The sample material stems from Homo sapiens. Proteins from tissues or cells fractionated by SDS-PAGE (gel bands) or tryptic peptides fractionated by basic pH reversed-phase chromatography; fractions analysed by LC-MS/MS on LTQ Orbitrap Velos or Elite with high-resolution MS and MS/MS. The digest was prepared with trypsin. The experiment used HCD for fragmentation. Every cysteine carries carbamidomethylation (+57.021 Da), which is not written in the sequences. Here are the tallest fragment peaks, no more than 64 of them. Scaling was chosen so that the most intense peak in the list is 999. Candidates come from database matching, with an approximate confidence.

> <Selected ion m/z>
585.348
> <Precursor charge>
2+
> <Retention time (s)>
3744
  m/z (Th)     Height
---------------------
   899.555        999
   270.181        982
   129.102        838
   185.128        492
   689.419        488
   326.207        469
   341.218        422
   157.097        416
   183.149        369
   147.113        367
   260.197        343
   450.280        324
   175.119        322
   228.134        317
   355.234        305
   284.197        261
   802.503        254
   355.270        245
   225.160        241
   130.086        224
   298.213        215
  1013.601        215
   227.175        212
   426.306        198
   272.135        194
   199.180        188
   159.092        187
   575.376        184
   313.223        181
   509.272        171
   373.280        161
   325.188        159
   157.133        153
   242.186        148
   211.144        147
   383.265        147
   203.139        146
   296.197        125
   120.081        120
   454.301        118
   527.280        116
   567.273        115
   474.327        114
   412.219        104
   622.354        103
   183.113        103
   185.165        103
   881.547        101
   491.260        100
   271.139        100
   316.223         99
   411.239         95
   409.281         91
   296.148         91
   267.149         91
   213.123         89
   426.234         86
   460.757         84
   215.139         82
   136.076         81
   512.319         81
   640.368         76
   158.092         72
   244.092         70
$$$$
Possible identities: {"[Carbamyl]-LNPINTTLLK": "99%"}
Mods: carbamylation on the N-terminus
Molecular formula: C52H92N14O16
Cleavages seen: 9 of 9
Observed mass: 1168.681 Da
Stretches of unproven order: none
Matched peaks: {"a1": 129.102, "y1-NH3": 130.086, "y1": 147.113, "b1": 157.097, "y2-H2O": 242.186, "y2": 260.197, "b2": 271.139, "internal-NPI": 325.188, "y3-H2O": 355.270, "y3": 373.280, "internal-PINT": 426.234, "y8 2+": 450.280, "y4": 474.327, "internal-PINTT": 527.280, "y5": 575.376, "internal-PINTTL": 640.368, "y6": 689.419, "y7": 802.503, "y8-H2O": 881.547, "y8": 899.555, "y9": 1013.601}